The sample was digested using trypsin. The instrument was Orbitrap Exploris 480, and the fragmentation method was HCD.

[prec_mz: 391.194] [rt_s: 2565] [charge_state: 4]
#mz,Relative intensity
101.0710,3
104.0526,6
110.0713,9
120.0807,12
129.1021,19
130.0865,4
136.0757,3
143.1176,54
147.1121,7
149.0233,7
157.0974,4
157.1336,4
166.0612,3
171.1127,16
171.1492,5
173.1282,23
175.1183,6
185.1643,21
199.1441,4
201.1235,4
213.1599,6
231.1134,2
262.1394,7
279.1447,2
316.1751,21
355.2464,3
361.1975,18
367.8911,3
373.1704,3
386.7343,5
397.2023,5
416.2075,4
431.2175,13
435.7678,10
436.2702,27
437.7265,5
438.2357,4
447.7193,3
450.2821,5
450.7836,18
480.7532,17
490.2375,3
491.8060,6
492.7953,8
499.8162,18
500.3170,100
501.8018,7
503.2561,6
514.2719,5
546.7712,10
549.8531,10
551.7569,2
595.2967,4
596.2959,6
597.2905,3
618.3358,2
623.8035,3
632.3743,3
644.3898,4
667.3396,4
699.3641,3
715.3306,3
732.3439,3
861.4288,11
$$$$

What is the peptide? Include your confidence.
TVDGPSMKDWRGGR (confidence 0.99)

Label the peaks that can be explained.
104.0526: Imm-M
173.1282: a2
175.1183: y1
201.1235: b2
316.1751: y5^2+
373.1704: b4
397.2023: y10^3+
416.2075: y11^3+
503.2561: y8^2+
546.7712: y9^2+
595.2967: y10^2+
623.8035: y11^2+

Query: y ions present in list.
y1, y5, y8, y9, y10 and y11.

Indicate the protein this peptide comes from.
Glyceraldehyde-3-phosphate dehydrogenase (BT_4263, Q89ZV8, Bacteroides thetaiotaomicron), residues 187 to 200; number of other genes with the same peptide: 2.

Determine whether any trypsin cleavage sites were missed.
The chain stayed uncut after K8 and R11, which makes 2.